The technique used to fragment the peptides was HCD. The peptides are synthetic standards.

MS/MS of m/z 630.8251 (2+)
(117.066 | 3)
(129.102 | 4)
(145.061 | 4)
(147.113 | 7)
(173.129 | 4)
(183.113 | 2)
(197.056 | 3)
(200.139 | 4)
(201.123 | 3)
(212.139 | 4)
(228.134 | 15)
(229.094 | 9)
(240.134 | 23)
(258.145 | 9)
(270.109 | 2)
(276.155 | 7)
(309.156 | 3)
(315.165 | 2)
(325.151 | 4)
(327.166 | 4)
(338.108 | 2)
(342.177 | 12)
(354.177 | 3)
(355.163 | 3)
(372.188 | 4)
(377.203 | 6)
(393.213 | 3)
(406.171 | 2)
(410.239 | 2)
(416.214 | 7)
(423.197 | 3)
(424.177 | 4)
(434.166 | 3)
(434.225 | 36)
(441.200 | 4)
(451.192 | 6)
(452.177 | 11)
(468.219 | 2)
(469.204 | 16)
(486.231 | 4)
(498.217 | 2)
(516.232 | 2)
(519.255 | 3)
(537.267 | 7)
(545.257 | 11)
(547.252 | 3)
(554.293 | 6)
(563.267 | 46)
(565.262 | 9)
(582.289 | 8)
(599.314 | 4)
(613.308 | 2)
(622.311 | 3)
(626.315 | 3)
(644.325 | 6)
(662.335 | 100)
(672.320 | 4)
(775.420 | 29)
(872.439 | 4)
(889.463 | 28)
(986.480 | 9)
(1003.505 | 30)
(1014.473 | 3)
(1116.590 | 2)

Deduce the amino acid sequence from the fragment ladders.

From precursor m/z 630.8251 and charge 2+, the neutral mass comes to 1259.636 Da.

Reading from the C-terminal end, the y series starts at water plus a proton (19.018):
y1 147.113: +128.095 = K
y2 276.155: +129.042 = E
y3 377.203: +101.048 = T
y4 434.225: +57.022 = G
y5 563.267: +129.042 = E
y6 662.335: +99.068 = V
y7 775.420: +113.085 = L/I
y8 889.463: +114.043 = N
y9 1003.505: +114.042 = N
y10 1116.590: +113.085 = L/I
Step from the last y ion to MH+: 144.05 = tentatively G + S, order unknown

b-ion series, N-terminus onward, starting at 1.007 (a proton):
b2 145.061: +144.054 = tentatively G + S, order unknown
b3 258.145: +113.084 = L/I
b4 372.188: +114.043 = N
b5 486.231: +114.043 = N
b6 599.314: +113.083 = L/I

These steps get as far as [144.054 Da]LNNLVEGTEK, leaving the gaps open. L = Leu or Ile.

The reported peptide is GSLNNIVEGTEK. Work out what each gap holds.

GS accounts for the 144.054 gap (calc. 144.053).
Its calculated mass is 1259.636 Da, and the precursor gives 1259.636.

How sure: 99%
Peak annotations: 147.11 y1, 276.16 y2, 377.20 y3, 434.23 y4, 563.27 y5, 662.34 y6, 775.42 y7, 889.46 y8, 1003.51 y9, 1116.59 y10, 145.06 b2, 258.15 b3, 372.19 b4, 486.23 b5, 599.31 b6, 129.10 y1-H2O, 416.21 y4-H2O, 545.26 y5-H2O, 644.33 y6-H2O, 872.44 y8-NH3, 986.48 y9-NH3, 240.13 b3-H2O, 354.18 b4-H2O, 355.16 b4-NH3, 468.22 b5-H2O, 469.20 b5-NH3, 582.29 b6-NH3, 117.07 a2, 622.31 parent-NH3++, 173.13 int SL-CO, 183.11 int SL-H2O, 200.14 int LN-CO, 201.12 int SL, 228.13 int LN, 229.09 int NN, 315.17 int SLN, 342.18 int LNN